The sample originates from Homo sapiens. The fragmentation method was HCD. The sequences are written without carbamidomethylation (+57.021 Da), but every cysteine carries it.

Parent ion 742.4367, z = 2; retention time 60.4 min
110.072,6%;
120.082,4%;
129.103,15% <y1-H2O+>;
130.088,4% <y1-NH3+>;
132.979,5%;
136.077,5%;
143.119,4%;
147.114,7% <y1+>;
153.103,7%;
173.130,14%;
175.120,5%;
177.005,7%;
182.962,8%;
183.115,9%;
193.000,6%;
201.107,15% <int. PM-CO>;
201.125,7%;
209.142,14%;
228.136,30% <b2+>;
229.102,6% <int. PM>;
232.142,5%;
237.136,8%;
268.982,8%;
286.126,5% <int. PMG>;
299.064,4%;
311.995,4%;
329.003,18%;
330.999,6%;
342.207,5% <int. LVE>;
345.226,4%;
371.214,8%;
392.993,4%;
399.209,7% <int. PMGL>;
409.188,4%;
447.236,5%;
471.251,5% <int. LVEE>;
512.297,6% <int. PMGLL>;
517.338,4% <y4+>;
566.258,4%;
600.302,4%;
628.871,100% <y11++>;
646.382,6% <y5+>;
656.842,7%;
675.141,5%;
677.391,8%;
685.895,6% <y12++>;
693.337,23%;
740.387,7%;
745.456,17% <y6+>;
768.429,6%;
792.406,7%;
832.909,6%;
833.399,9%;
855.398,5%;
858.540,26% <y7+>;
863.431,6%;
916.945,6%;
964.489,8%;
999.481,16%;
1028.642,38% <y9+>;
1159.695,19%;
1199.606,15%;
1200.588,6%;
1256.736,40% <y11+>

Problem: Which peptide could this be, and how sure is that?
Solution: INPMGLLVEELKK 99%

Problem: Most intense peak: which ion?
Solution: m/z 628.871, ion y11++, the last 11 residues (PMGLLVEELKK), charge 2+.

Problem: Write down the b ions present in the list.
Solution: b2.

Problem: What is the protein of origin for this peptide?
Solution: Large ribosomal subunit protein mL44 (MRPL44, Q9H9J2), residues 235 to 247.

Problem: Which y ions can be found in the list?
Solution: y1, y4, y5, y6, y7, y9, y11 and y12.